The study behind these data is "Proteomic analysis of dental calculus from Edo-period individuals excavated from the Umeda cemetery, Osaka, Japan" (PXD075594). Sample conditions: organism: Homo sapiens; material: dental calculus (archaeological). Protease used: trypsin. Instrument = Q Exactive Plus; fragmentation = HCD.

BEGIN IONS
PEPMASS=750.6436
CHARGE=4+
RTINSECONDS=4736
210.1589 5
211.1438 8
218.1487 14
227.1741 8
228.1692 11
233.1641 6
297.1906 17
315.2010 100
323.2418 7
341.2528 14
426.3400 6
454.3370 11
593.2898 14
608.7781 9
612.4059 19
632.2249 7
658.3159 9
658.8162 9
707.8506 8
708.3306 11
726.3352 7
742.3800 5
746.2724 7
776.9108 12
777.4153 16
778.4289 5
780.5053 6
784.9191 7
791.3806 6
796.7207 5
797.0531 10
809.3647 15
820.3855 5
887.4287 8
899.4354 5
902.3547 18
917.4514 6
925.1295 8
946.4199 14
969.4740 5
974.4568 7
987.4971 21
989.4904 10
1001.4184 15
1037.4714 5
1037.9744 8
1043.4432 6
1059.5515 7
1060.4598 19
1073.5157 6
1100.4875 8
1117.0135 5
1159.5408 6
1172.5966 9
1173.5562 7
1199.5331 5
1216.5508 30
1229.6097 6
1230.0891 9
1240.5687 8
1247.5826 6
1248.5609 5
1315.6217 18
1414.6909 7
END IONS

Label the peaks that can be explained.
y2 +AK 218.1487; y3 +P 315.2010; y5 +YD 593.2898; y7 +TD 809.3647; y8 +H 946.4199; y9 +N 1060.4598; y10 +V 1159.5408; y11 +G 1216.5508; y11++ 608.7781; y12 +V 1315.6217; y12++ 658.3159; y13 +V 1414.6909; y13++ 707.8506; y22+++ 796.7207; y23++ +A 1230.0891; y23+++ 820.3855; b2 +KV 228.1692; b3 +I 341.2528; b4 +I 454.3370; b6 +SA 612.4059; y3-H2O 297.1906; y9-NH3 1043.4432; y11-NH3 1199.5331; y19-H2O++ 1037.4714; y19-NH3++ 1037.9744; b2-H2O 210.1589; b2-NH3 211.1438; b3-H2O 323.2418; b15-NH3++ 784.9191; a4 426.3400; internal-II 227.1741; y12++ iso1 658.8162; y22+++ iso1 797.0531

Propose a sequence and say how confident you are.
KVIISAPAKNEDATFVVGVNHTDYDPAK [very strong, 99%]

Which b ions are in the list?
b2, b3, b4 and b6.